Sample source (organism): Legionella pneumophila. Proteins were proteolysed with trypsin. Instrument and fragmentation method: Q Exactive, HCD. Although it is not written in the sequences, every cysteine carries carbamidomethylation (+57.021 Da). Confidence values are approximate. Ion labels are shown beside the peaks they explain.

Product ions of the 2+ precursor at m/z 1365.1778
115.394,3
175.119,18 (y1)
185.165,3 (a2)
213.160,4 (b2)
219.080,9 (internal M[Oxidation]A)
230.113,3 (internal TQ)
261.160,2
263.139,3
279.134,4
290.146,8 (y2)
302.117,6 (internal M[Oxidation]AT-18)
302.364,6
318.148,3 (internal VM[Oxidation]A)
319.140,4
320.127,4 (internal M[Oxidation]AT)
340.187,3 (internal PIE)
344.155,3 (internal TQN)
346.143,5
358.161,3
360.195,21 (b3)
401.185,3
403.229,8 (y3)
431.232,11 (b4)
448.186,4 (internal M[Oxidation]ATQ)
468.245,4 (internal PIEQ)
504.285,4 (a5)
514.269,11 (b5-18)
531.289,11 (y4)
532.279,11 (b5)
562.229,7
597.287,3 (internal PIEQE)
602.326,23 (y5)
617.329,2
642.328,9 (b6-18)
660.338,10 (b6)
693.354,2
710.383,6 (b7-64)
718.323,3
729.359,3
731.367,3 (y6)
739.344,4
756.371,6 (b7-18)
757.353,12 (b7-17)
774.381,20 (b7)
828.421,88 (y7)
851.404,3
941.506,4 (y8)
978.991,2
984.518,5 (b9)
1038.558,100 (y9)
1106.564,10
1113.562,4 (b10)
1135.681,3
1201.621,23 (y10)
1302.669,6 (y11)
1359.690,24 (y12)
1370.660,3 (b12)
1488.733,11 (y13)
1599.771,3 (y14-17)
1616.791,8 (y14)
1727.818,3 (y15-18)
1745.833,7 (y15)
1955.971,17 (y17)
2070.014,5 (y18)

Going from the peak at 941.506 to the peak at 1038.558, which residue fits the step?
Gap of 97.052 observed, consistent with residue mass 97.053 for proline (P).

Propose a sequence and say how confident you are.
LVM[Oxidation]ATQNPIEQEGTYPLPEAQLDR
Estimated probability: 99%

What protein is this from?
MoxR family ATPase (NCTC12000_03057, A0A129LE40), residues 150 to 173 (shared; other genes: 4).

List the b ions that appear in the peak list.
b2, b3, b4, b5, b6, b7, b9, b10 and b12.